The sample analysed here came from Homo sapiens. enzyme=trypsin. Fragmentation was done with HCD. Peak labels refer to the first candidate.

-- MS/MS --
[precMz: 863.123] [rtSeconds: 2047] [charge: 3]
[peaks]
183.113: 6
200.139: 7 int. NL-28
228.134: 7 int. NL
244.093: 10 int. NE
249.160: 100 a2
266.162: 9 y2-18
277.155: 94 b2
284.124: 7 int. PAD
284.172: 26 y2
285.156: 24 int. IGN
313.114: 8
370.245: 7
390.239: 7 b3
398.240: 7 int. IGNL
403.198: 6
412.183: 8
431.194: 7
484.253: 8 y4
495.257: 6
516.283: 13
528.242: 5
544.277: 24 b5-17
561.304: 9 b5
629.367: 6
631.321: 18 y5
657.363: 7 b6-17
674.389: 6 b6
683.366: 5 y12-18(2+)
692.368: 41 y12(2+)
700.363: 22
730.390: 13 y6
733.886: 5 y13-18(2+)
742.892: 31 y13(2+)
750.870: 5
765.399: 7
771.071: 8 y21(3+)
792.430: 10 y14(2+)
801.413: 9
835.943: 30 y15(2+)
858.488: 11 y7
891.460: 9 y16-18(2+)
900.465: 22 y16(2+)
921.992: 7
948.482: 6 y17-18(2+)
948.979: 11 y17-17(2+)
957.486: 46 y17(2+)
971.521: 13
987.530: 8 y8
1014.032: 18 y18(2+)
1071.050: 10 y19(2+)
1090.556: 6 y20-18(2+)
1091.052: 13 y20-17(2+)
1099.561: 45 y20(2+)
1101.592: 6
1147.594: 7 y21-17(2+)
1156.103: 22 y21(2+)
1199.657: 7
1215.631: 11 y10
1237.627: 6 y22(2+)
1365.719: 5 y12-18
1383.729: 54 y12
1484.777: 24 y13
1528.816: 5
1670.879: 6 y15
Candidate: LYIGNLNESVTPADLEKVFAEHK (confident)
Molecular formula: C117H183N29O37 | Matched intensity: 85% | From protein: Insulin-like growth factor 2 mRNA-binding protein 1 (IGF2BP1, Q9NZI8) | Protein positions: 4-26 | Protein's organism: Homo sapiens | Stretches of unproven order: P12-A13, D14-L15, A20-E21, H22-K23